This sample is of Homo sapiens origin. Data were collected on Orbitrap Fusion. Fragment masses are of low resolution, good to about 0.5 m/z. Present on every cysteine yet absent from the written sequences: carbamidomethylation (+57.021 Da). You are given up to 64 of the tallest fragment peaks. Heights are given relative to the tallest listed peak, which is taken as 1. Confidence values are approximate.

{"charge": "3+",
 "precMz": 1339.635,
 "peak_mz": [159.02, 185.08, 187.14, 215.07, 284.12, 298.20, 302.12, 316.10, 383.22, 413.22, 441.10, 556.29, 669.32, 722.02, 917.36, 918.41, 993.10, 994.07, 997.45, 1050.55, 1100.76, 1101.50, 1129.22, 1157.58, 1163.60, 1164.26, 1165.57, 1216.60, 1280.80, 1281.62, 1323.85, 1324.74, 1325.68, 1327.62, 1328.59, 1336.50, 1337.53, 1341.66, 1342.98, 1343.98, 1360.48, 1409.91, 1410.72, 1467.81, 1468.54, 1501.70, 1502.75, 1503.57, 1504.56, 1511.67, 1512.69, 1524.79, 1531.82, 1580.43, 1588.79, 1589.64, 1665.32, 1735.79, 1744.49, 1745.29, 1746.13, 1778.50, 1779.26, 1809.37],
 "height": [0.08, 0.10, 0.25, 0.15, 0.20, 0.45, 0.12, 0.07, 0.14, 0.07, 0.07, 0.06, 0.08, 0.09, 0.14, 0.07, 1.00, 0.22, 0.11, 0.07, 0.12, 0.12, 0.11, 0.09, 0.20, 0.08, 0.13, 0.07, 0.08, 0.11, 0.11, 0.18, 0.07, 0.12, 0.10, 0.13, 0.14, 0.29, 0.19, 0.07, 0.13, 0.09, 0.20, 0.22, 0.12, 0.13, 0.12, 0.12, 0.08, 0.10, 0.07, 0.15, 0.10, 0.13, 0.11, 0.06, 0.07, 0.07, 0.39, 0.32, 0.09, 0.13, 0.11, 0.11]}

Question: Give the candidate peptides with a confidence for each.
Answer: {"TLSVEPSQQLDTASTEETDPETSQPEPNR(+10.01)PSELDLR(+10.01)": "secure, 99%"}

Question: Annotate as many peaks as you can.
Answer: 185.08 [y1] | 187.14 [a2] | 215.07 [b2] | 284.12 [b3-H2O] | 298.20 [y2] | 302.12 [b3] | 383.22 [b4-H2O] | 413.22 [y3] | 722.02 [y12 2+] | 993.10 [y17 2+] | 1050.55 [y18 2+] | 1101.50 [y9-H2O or y19 2+] | 1163.60 [y31 3+] | 1165.57 [y20 2+] | 1216.60 [y10] | 1280.80 [y22 2+] | 1281.62 [b12-H2O] | 1327.62 [y11-H2O or b25-H2O 2+] | 1336.50 [b25 2+] | 1467.81 [y26 2+] | 1744.49 [y31 2+]

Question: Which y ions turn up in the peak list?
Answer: y1, y2, y3, y10, y12, y17, y18, y20, y22, y26 and y31.

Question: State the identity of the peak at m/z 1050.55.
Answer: The ion y18 2+ accounts for m/z 1050.55: the last 18 residues (DPETSQPEPNRPSELDLR), charge 2+.

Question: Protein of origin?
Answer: Gem-associated protein 5 (GEMIN5, Q8TEQ6), residues 1309 to 1344.

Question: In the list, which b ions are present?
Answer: b2, b3 and b25.